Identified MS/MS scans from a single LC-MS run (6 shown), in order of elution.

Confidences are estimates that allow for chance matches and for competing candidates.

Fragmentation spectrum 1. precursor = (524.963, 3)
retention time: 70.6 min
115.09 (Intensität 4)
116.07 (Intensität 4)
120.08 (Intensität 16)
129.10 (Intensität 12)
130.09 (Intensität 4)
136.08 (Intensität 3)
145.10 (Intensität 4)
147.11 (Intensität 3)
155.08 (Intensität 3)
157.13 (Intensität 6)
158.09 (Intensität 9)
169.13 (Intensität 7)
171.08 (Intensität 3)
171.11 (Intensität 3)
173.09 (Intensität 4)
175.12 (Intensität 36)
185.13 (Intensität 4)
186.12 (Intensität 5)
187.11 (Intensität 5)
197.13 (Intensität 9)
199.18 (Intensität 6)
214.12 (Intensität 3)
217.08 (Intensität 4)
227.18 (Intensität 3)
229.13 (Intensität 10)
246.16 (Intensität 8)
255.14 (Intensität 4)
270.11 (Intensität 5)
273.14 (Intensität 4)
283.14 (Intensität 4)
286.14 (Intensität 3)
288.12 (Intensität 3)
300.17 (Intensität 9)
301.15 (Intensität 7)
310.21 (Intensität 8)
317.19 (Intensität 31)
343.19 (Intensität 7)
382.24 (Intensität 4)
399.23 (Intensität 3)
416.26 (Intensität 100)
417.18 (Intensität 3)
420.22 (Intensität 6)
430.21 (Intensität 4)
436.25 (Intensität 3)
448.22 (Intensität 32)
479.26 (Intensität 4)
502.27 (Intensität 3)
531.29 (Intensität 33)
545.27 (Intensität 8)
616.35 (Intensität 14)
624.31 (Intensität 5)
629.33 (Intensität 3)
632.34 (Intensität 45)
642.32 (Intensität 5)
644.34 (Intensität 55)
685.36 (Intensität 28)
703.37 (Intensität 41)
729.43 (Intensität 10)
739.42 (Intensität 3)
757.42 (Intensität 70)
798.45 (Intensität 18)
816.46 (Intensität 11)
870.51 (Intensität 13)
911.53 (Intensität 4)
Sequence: KGDFPVLLATDVAAR (firm)
Chemical formula: C71H117N19O21
Measured neutral mass: 1571.867 Da
Residues whose order the peaks leave open: K1-G2
Peak assignments:
115.09 (Intensität 4) "?"
116.07 (Intensität 4) "?"
120.08 (Intensität 16) "F immonium"
129.10 (Intensität 12) "?"
130.09 (Intensität 4) "?"
136.08 (Intensität 3) "?"
145.10 (Intensität 4) "internal AT-CO"
147.11 (Intensität 3) "?"
155.08 (Intensität 3) "internal AT-H2O"
157.13 (Intensität 6) "internal LA-CO"
158.09 (Intensität 9) "y1-NH3"
169.13 (Intensität 7) "internal PV-CO"
171.08 (Intensität 3) "?"
171.11 (Intensität 3) "internal VA"
173.09 (Intensität 4) "internal AT"
175.12 (Intensität 36) "y1"
185.13 (Intensität 4) "internal LA"
186.12 (Intensität 5) "b2"
187.11 (Intensität 5) "?"
197.13 (Intensität 9) "internal PV"
199.18 (Intensität 6) "internal LL-CO"
214.12 (Intensität 3) "?"
217.08 (Intensität 4) "internal TD"
227.18 (Intensität 3) "internal LL"
229.13 (Intensität 10) "y2-NH3"
246.16 (Intensität 8) "y2"
255.14 (Intensität 4) "?"
270.11 (Intensität 5) "internal ATD-H2O"
273.14 (Intensität 4) "b5 2+"
283.14 (Intensität 4) "b3-H2O"
286.14 (Intensität 3) "internal DVA"
288.12 (Intensität 3) "internal ATD"
300.17 (Intensität 9) "y3-NH3"
301.15 (Intensität 7) "b3"
310.21 (Intensität 8) "internal PVL"
317.19 (Intensität 31) "y3"
343.19 (Intensität 7) "y7-H2O 2+"
382.24 (Intensität 4) "?"
399.23 (Intensität 3) "y4-NH3"
416.26 (Intensität 100) "y4"
417.18 (Intensität 3) "internal GDFP"
420.22 (Intensität 6) "a4"
430.21 (Intensität 4) "b4-H2O"
436.25 (Intensität 3) "?"
448.22 (Intensität 32) "b4"
479.26 (Intensität 4) "?"
502.27 (Intensität 3) "?"
531.29 (Intensität 33) "y5"
545.27 (Intensität 8) "b5"
616.35 (Intensität 14) "a6"
624.31 (Intensität 5) "?"
629.33 (Intensität 3) "?"
632.34 (Intensität 45) "y6"
642.32 (Intensität 5) "?"
644.34 (Intensität 55) "b6"
685.36 (Intensität 28) "y7-H2O"
703.37 (Intensität 41) "y7"
729.43 (Intensität 10) "a7"
739.42 (Intensität 3) "b7-H2O"
757.42 (Intensität 70) "b7"
798.45 (Intensität 18) "y8-H2O"
816.46 (Intensität 11) "y8"
870.51 (Intensität 13) "b8"
911.53 (Intensität 4) "y9-H2O"

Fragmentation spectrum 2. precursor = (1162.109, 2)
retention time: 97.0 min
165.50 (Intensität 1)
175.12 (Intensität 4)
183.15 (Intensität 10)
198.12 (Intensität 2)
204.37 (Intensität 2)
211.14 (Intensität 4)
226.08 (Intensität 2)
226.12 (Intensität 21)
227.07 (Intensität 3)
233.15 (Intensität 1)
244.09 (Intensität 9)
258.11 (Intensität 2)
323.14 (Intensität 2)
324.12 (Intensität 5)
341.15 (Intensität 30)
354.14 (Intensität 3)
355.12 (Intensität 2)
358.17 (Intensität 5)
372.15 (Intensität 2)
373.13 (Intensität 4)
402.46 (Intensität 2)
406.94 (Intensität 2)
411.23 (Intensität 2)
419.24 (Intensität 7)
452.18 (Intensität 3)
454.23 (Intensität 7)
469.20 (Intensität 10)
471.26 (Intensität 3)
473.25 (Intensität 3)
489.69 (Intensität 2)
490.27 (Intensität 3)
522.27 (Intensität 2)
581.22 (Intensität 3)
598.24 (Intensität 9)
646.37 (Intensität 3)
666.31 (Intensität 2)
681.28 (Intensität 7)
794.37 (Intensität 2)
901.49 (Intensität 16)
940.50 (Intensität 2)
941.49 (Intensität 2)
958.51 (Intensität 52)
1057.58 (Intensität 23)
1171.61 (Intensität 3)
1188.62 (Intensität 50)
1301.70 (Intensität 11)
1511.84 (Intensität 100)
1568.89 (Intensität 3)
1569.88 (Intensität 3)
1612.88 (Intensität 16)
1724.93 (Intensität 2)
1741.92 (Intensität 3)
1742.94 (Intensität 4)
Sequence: LPQDQETPIIMVGPGTGVAPFR (firm)
Chemical formula: C104H167N27O31S
Measured neutral mass: 2322.203 Da
Residues whose order the peaks leave open: L1-P2, Q3-D4, P8-I9, P14-T16, G17-V18, P20-F21
Peak assignments:
165.50 (Intensität 1) "?"
175.12 (Intensität 4) "y1"
183.15 (Intensität 10) "a2"
198.12 (Intensität 2) "internal PQ-CO"
204.37 (Intensität 2) "?"
211.14 (Intensität 4) "b2"
226.08 (Intensität 2) "?"
226.12 (Intensität 21) "internal PQ"
227.07 (Intensität 3) "?"
233.15 (Intensität 1) "?"
244.09 (Intensität 9) "internal QD"
258.11 (Intensität 2) "internal QE"
323.14 (Intensität 2) "?"
324.12 (Intensität 5) "?"
341.15 (Intensität 30) "internal PQD"
354.14 (Intensität 3) "?"
355.12 (Intensität 2) "internal DQE-H2O"
358.17 (Intensität 5) "?"
372.15 (Intensität 2) "internal QDQ"
373.13 (Intensität 4) "internal DQE"
402.46 (Intensität 2) "?"
406.94 (Intensität 2) "?"
411.23 (Intensität 2) "?"
419.24 (Intensität 7) "y3"
452.18 (Intensität 3) "?"
454.23 (Intensität 7) "b4"
469.20 (Intensität 10) "internal PQDQ"
471.26 (Intensität 3) "?"
473.25 (Intensität 3) "y4-NH3"
489.69 (Intensität 2) "?"
490.27 (Intensität 3) "y4"
522.27 (Intensität 2) "?"
581.22 (Intensität 3) "?"
598.24 (Intensität 9) "internal PQDQE"
646.37 (Intensität 3) "y6"
666.31 (Intensität 2) "?"
681.28 (Intensität 7) "?"
794.37 (Intensität 2) "b7-H2O"
901.49 (Intensität 16) "y9"
940.50 (Intensität 2) "y10-H2O"
941.49 (Intensität 2) "y10-NH3"
958.51 (Intensität 52) "y10"
1057.58 (Intensität 23) "y11"
1171.61 (Intensität 3) "?"
1188.62 (Intensität 50) "y12"
1301.70 (Intensität 11) "y13"
1511.84 (Intensität 100) "y15"
1568.89 (Intensität 3) "?"
1569.88 (Intensität 3) "?"
1612.88 (Intensität 16) "y16"
1724.93 (Intensität 2) "?"
1741.92 (Intensität 3) "y17"
1742.94 (Intensität 4) "?"

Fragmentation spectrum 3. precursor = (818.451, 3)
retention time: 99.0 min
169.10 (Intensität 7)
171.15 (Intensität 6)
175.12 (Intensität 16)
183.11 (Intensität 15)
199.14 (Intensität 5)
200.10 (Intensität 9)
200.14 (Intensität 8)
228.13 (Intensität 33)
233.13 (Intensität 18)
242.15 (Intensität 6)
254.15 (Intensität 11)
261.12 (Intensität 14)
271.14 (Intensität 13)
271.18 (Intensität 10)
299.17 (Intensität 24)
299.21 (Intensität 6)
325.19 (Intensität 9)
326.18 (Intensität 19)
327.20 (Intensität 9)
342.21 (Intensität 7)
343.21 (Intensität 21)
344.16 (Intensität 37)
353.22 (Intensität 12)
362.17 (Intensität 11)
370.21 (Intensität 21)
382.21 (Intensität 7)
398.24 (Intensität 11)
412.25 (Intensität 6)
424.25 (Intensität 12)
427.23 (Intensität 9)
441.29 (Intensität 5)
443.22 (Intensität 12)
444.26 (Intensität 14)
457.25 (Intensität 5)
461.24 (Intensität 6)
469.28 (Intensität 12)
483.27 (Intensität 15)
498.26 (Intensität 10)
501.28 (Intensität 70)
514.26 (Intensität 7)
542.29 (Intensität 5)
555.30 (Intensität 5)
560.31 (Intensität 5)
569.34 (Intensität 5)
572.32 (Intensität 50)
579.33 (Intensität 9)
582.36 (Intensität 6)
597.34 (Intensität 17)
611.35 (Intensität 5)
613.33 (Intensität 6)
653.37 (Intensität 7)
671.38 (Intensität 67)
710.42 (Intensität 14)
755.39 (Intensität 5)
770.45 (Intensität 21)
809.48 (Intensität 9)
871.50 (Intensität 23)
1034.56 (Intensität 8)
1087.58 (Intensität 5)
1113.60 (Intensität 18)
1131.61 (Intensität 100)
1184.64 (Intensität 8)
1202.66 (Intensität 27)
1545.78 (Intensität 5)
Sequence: GAVVAAGAIVVEDVAPYTVVAGTPAR (firm)
Chemical formula: C110H181N29O34
Measured neutral mass: 2452.331 Da
Residues whose order the peaks leave open: G1-V3, G7-A8, E12-V14, P24-A25
Peak assignments:
169.10 (Intensität 7) "internal AP"
171.15 (Intensität 6) "internal VV-CO"
175.12 (Intensität 16) "y1"
183.11 (Intensität 15) "?"
199.14 (Intensität 5) "internal VV"
200.10 (Intensität 9) "internal AAG"
200.14 (Intensität 8) "a3"
228.13 (Intensität 33) "b3"
233.13 (Intensität 18) "internal PY-CO"
242.15 (Intensität 6) "internal VAA"
254.15 (Intensität 11) "?"
261.12 (Intensität 14) "internal PY"
271.14 (Intensität 13) "internal AAGA"
271.18 (Intensität 10) "?"
299.17 (Intensität 24) "internal VAAG"
299.21 (Intensität 6) "a4"
325.19 (Intensität 9) "?"
326.18 (Intensität 19) "y3-NH3"
327.20 (Intensität 9) "b4"
342.21 (Intensität 7) "?"
343.21 (Intensität 21) "y3"
344.16 (Intensität 37) "internal PYT-H2O"
353.22 (Intensität 12) "?"
362.17 (Intensität 11) "internal PYT"
370.21 (Intensität 21) "?"
382.21 (Intensität 7) "?"
398.24 (Intensität 11) "b5"
412.25 (Intensität 6) "?"
424.25 (Intensität 12) "?"
427.23 (Intensität 9) "y4-NH3"
441.29 (Intensität 5) "?"
443.22 (Intensität 12) "?"
444.26 (Intensität 14) "y4"
457.25 (Intensität 5) "?"
461.24 (Intensität 6) "internal PYTV"
469.28 (Intensität 12) "b6"
483.27 (Intensität 15) "y5-H2O"
498.26 (Intensität 10) "?"
501.28 (Intensität 70) "y5"
514.26 (Intensität 7) "?"
542.29 (Intensität 5) "?"
555.30 (Intensität 5) "?"
560.31 (Intensität 5) "internal PYTVV"
569.34 (Intensität 5) "a8"
572.32 (Intensität 50) "y6"
579.33 (Intensität 9) "b8-H2O"
582.36 (Intensität 6) "?"
597.34 (Intensität 17) "b8"
611.35 (Intensität 5) "?"
613.33 (Intensität 6) "?"
653.37 (Intensität 7) "y7-H2O"
671.38 (Intensität 67) "y7"
710.42 (Intensität 14) "b9"
755.39 (Intensität 5) "?"
770.45 (Intensität 21) "y8"
809.48 (Intensität 9) "b10"
871.50 (Intensität 23) "y9"
1034.56 (Intensität 8) "y10"
1087.58 (Intensität 5) "?"
1113.60 (Intensität 18) "y23 2+"
1131.61 (Intensität 100) "y11"
1184.64 (Intensität 8) "y12-H2O"
1202.66 (Intensität 27) "y12"
1545.78 (Intensität 5) "y15"

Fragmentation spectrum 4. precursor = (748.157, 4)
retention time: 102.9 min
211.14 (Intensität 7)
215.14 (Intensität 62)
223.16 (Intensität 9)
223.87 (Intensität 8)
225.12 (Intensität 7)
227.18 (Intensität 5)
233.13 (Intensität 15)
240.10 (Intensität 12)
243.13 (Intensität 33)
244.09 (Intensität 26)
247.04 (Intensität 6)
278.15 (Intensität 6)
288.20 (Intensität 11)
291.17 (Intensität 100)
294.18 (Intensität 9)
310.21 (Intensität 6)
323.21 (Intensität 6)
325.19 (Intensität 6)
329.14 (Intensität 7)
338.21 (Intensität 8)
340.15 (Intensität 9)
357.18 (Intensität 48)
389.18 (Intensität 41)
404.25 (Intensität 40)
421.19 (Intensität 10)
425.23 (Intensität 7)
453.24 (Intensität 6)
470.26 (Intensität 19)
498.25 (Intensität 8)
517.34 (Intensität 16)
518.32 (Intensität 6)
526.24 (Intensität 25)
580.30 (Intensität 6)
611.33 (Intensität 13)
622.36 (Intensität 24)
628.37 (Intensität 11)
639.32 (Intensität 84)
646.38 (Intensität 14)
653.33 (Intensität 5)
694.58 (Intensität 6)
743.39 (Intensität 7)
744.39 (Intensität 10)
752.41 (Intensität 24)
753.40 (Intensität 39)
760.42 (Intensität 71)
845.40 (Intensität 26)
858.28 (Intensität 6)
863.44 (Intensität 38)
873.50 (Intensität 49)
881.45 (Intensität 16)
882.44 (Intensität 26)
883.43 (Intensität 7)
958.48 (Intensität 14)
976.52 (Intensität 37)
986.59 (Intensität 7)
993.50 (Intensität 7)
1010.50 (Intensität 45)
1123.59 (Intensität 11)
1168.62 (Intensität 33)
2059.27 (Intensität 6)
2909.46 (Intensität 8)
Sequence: EILPYQHIPPKAEVMEQLINELISGK (good)
Chemical formula: C136H221N33O40S
Measured neutral mass: 2988.599 Da
Residues whose order the peaks leave open: E1-I2, L3-Q6, I8-M15, E16-Q17, S24-K26
Peak assignments:
211.14 (Intensität 7) "internal LP"
215.14 (Intensität 62) "a2"
223.16 (Intensität 9) "?"
223.87 (Intensität 8) "?"
225.12 (Intensität 7) "b2-H2O"
227.18 (Intensität 5) "internal IL"
233.13 (Intensität 15) "?"
240.10 (Intensität 12) "?"
243.13 (Intensität 33) "b2"
244.09 (Intensität 26) "internal NE"
247.04 (Intensität 6) "?"
278.15 (Intensität 6) "?"
288.20 (Intensität 11) "?"
291.17 (Intensität 100) "y3"
294.18 (Intensität 9) "?"
310.21 (Intensität 6) "?"
323.21 (Intensität 6) "?"
325.19 (Intensität 6) "?"
329.14 (Intensität 7) "?"
338.21 (Intensität 8) "b3-H2O"
340.15 (Intensität 9) "?"
357.18 (Intensität 48) "internal INE"
389.18 (Intensität 41) "internal PYQ"
404.25 (Intensität 40) "y4"
421.19 (Intensität 10) "?"
425.23 (Intensität 7) "?"
453.24 (Intensität 6) "?"
470.26 (Intensität 19) "internal LINE"
498.25 (Intensität 8) "?"
517.34 (Intensität 16) "y5"
518.32 (Intensität 6) "?"
526.24 (Intensität 25) "internal PYQH"
580.30 (Intensität 6) "?"
611.33 (Intensität 13) "?"
622.36 (Intensität 24) "y11 2+"
628.37 (Intensität 11) "y6-H2O"
639.32 (Intensität 84) "internal PYQHI"
646.38 (Intensität 14) "y6"
653.33 (Intensität 5) "?"
694.58 (Intensität 6) "?"
743.39 (Intensität 7) "y7-NH3"
744.39 (Intensität 10) "b6"
752.41 (Intensität 24) "?"
753.40 (Intensität 39) "?"
760.42 (Intensität 71) "y7"
845.40 (Intensität 26) "?"
858.28 (Intensität 6) "?"
863.44 (Intensität 38) "b7-H2O"
873.50 (Intensität 49) "y8"
881.45 (Intensität 16) "b7"
882.44 (Intensität 26) "?"
883.43 (Intensität 7) "?"
958.48 (Intensität 14) "?"
976.52 (Intensität 37) "b8-H2O"
986.59 (Intensität 7) "y9"
993.50 (Intensität 7) "b17-H2O 2+"
1010.50 (Intensität 45) "?"
1123.59 (Intensität 11) "?"
1168.62 (Intensität 33) "?"
2059.27 (Intensität 6) "?"
2909.46 (Intensität 8) "?"

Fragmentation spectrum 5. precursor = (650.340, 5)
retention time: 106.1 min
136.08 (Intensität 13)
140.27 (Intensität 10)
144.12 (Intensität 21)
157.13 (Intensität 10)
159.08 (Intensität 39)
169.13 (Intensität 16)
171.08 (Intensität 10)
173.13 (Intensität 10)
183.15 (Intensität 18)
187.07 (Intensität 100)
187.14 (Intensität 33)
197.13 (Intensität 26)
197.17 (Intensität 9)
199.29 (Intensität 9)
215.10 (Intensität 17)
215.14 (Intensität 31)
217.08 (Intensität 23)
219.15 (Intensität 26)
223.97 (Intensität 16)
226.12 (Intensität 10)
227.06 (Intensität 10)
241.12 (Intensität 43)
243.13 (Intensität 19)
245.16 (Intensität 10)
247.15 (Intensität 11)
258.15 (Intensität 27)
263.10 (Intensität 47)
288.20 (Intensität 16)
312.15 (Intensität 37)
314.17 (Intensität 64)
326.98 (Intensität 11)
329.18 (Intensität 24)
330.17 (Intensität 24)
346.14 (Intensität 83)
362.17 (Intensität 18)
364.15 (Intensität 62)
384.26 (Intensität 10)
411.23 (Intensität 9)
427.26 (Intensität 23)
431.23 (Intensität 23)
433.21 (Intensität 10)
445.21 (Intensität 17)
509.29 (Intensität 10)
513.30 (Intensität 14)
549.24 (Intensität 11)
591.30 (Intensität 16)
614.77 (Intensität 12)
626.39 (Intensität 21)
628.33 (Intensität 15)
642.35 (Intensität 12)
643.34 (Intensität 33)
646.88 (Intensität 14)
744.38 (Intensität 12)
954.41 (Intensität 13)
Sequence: DMVQNHMLQMVALLAMEPPIKLTPEEIR (good)
Chemical formula: C142H239N37O41S4
Measured neutral mass: 3246.664 Da
Residues whose order the peaks leave open: D1-V3, Q4-Q9, V11-E17, P18-L22, P24-E26, I27-R28
Peak assignments:
136.08 (Intensität 13) "?"
140.27 (Intensität 10) "?"
144.12 (Intensität 21) "?"
157.13 (Intensität 10) "?"
159.08 (Intensität 39) "?"
169.13 (Intensität 16) "?"
171.08 (Intensität 10) "?"
173.13 (Intensität 10) "?"
183.15 (Intensität 18) "?"
187.07 (Intensität 100) "?"
187.14 (Intensität 33) "?"
197.13 (Intensität 26) "?"
197.17 (Intensität 9) "?"
199.29 (Intensität 9) "?"
215.10 (Intensität 17) "?"
215.14 (Intensität 31) "?"
217.08 (Intensität 23) "?"
219.15 (Intensität 26) "?"
223.97 (Intensität 16) "?"
226.12 (Intensität 10) "?"
227.06 (Intensität 10) "?"
241.12 (Intensität 43) "?"
243.13 (Intensität 19) "?"
245.16 (Intensität 10) "?"
247.15 (Intensität 11) "?"
258.15 (Intensität 27) "?"
263.10 (Intensität 47) "?"
288.20 (Intensität 16) "y2"
312.15 (Intensität 37) "?"
314.17 (Intensität 64) "?"
326.98 (Intensität 11) "?"
329.18 (Intensität 24) "?"
330.17 (Intensität 24) "?"
346.14 (Intensität 83) "b3"
362.17 (Intensität 18) "?"
364.15 (Intensität 62) "?"
384.26 (Intensität 10) "?"
411.23 (Intensität 9) "?"
427.26 (Intensität 23) "?"
431.23 (Intensität 23) "?"
433.21 (Intensität 10) "?"
445.21 (Intensität 17) "?"
509.29 (Intensität 10) "?"
513.30 (Intensität 14) "?"
549.24 (Intensität 11) "b9 2+"
591.30 (Intensität 16) "?"
614.77 (Intensität 12) "b10 2+"
626.39 (Intensität 21) "?"
628.33 (Intensität 15) "?"
642.35 (Intensität 12) "?"
643.34 (Intensität 33) "y5"
646.88 (Intensität 14) "y11 2+"
744.38 (Intensität 12) "y6"
954.41 (Intensität 13) "?"

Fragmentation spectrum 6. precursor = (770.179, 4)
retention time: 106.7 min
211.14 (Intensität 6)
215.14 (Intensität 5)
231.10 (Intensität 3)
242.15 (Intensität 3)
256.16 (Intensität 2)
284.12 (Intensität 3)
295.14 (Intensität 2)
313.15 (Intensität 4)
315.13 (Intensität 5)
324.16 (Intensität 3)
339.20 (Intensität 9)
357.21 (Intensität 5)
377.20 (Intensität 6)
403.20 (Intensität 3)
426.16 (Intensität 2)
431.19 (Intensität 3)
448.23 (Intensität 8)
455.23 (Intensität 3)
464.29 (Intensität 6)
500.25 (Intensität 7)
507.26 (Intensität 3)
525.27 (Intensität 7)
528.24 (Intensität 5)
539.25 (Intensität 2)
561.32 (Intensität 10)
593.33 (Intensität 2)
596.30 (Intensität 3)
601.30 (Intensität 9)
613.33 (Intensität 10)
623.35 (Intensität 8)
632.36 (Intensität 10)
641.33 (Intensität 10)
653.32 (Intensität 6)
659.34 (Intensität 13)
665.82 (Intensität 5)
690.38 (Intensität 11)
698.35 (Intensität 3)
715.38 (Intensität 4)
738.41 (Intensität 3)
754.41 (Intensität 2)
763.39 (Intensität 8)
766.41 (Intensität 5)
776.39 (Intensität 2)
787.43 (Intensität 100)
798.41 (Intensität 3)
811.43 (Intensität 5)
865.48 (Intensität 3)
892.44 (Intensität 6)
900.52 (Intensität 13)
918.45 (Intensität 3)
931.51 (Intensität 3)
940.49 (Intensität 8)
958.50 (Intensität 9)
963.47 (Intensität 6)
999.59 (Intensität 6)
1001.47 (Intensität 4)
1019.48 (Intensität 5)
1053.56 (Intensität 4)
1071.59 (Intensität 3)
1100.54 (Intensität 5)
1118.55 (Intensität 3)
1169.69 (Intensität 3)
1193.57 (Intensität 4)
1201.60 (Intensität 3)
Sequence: AAITPNTAAFLIEPIQGEAGIVLPPEGFLK (good)
Chemical formula: C144H229N33O41
Measured neutral mass: 3076.687 Da
Residues whose order the peaks leave open: A1-I3, P5-A9, I12-A19, G20-I21, G27-K30
Peak assignments:
211.14 (Intensität 6) "internal PI"
215.14 (Intensität 5) "internal IT"
231.10 (Intensität 3) "?"
242.15 (Intensität 3) "internal IQ"
256.16 (Intensität 2) "b3"
284.12 (Intensität 3) "internal PEG"
295.14 (Intensität 2) "internal TPN-H2O"
313.15 (Intensität 4) "internal TPN"
315.13 (Intensität 5) "internal QGE"
324.16 (Intensität 3) "internal PPE"
339.20 (Intensität 9) "b4-H2O"
357.21 (Intensität 5) "b4"
377.20 (Intensität 6) "?"
403.20 (Intensität 3) "?"
426.16 (Intensität 2) "?"
431.19 (Intensität 3) "internal PEGF"
448.23 (Intensität 8) "?"
455.23 (Intensität 3) "internal PNTAA"
464.29 (Intensität 6) "y4"
500.25 (Intensität 7) "?"
507.26 (Intensität 3) "?"
525.27 (Intensität 7) "internal PIQGE"
528.24 (Intensität 5) "internal PPEGF"
539.25 (Intensität 2) "?"
561.32 (Intensität 10) "?"
593.33 (Intensität 2) "y5"
596.30 (Intensität 3) "internal PIQGEA"
601.30 (Intensität 9) "?"
613.33 (Intensität 10) "?"
623.35 (Intensität 8) "?"
632.36 (Intensität 10) "?"
641.33 (Intensität 10) "internal PPEGFL"
653.32 (Intensität 6) "?"
659.34 (Intensität 13) "?"
665.82 (Intensität 5) "?"
690.38 (Intensität 11) "y6"
698.35 (Intensität 3) "?"
715.38 (Intensität 4) "?"
738.41 (Intensität 3) "?"
754.41 (Intensität 2) "?"
763.39 (Intensität 8) "?"
766.41 (Intensität 5) "?"
776.39 (Intensität 2) "?"
787.43 (Intensität 100) "y7"
798.41 (Intensität 3) "?"
811.43 (Intensität 5) "b9"
865.48 (Intensität 3) "?"
892.44 (Intensität 6) "?"
900.52 (Intensität 13) "y8"
918.45 (Intensität 3) "?"
931.51 (Intensität 3) "?"
940.49 (Intensität 8) "b10-H2O"
958.50 (Intensität 9) "b10"
963.47 (Intensität 6) "?"
999.59 (Intensität 6) "y9"
1001.47 (Intensität 4) "?"
1019.48 (Intensität 5) "?"
1053.56 (Intensität 4) "b11-H2O"
1071.59 (Intensität 3) "b11"
1100.54 (Intensität 5) "?"
1118.55 (Intensität 3) "?"
1169.69 (Intensität 3) "y11"
1193.57 (Intensität 4) "?"
1201.60 (Intensität 3) "?"
Further peaks fit a co-eluting peptide: VPFISAGMDTVTEAEMAIAMAR [z=3] - y3 377.20, y4 448.23, y5 561.32, y6 632.36, y7 763.39, y8 892.44, y9 963.47, b10 1019.48, b11 1118.55, y11 1193.57

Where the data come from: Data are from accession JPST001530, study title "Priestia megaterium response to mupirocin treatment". The sample was sourced from Priestia megaterium NBRC 15308 = ATCC 14581. Sample conditions: strain: NBRC 15308 (ATCC 14581). Proteins were subjected to digestion with trypsin. The mass spectrometer was Q Exactive.